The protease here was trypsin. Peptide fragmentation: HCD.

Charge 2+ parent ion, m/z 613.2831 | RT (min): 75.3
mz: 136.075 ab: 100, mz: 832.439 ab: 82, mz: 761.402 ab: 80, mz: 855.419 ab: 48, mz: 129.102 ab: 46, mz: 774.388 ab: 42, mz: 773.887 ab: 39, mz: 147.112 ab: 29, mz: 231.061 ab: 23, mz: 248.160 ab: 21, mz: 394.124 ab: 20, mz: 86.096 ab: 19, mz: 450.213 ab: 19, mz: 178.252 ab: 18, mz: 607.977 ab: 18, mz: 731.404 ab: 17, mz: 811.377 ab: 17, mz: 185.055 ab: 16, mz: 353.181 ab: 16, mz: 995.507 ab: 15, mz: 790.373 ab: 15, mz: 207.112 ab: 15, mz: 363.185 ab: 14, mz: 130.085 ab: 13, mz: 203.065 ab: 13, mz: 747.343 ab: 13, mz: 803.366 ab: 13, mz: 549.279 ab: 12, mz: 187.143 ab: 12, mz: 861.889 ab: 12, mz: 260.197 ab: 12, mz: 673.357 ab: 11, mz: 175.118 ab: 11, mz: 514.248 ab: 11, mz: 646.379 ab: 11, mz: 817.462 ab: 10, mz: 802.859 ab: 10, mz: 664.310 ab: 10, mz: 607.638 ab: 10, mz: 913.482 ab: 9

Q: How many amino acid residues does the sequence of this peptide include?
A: 11 residues in total.

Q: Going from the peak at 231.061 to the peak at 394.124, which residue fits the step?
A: The gap amounts to 163.063; the matching residue is tyrosine (Y) at residue mass 163.063.

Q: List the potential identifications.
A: DDYAN[+0.9840]GLLDTK (confidence 0.99)

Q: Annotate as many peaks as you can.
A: imm. L/I (86.096), y1-18 (129.102), y1-17 (130.085), imm. Y (136.075), y1 (147.112), a2 (203.065), b2 (231.061), y2 (248.160), y3 (363.185), b3 (394.124), y6 (646.379), y7 (761.402), y8 (832.439), y9 (995.507)

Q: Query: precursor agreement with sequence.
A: The expected m/z is 613.2828, making the error +0.5 ppm.

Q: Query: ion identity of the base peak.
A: Ion imm. Y is the peak at m/z 136.075: the immonium ion of tyrosine.

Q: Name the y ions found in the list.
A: y1, y2, y3, y6, y7, y8 and y9.

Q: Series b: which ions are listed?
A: b2 and b3.